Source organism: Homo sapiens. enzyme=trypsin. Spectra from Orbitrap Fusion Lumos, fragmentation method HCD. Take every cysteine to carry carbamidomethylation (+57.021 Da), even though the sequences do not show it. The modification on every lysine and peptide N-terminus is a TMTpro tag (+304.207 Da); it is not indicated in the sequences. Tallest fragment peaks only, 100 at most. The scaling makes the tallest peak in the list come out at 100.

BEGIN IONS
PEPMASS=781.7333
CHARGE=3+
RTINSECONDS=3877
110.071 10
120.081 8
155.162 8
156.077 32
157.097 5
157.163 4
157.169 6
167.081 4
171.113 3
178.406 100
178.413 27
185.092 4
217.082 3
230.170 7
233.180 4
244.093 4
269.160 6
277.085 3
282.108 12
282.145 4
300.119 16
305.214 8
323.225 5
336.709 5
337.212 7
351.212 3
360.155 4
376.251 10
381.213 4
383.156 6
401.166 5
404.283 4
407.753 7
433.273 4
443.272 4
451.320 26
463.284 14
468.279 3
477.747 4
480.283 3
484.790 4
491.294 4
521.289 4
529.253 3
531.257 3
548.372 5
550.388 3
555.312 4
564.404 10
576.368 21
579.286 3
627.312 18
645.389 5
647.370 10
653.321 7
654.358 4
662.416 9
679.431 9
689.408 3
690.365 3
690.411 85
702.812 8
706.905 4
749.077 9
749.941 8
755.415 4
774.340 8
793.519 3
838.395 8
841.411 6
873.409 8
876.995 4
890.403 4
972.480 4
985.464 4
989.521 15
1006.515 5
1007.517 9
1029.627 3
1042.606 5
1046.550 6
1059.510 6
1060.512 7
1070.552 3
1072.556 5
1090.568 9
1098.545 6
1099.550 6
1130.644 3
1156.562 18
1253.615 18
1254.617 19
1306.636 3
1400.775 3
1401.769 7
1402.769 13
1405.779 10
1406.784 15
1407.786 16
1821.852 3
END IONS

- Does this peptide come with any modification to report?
  No, none.

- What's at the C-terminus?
  Histidine, written H.

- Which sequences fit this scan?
  #1 ASLNPSDTPPSVVNEDFLH	confident, 99%

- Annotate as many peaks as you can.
  - 110.071: imm. H
- 120.081: imm. F
- 156.077: y1
- 269.160: y2
- 282.108: int PSD-H2O
- 282.145: int PPS
- 300.119: int PSD
- 305.214: intact tag
- 376.251: b1
- 381.213: int PPSV
- 401.166: int PSDT
- 463.284: b2
- 480.283: int PPSVV
- 531.257: y4
- 548.372: a3
- 576.368: b3
- 627.312: y11²⁺
- 662.416: a4
- 690.411: b4
- 774.340: y6
- 873.409: y7
- 972.480: y8
- 989.521: b7
- 1059.510: y9
- 1060.512: y9+i
- 1072.556: b8-H2O
- 1090.568: b8
- 1156.562: y10
- 1253.615: y11
- 1254.617: y11+i

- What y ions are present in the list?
  y1, y2, y4, y6, y7, y8, y9, y10 and y11.

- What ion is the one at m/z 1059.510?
  m/z 1059.510, ion y9, the last 9 residues (SVVNEDFLH), charge 1+.

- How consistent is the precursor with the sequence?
  m/z (calc) = 781.7311; error = +2.8 ppm.

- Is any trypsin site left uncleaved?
  No.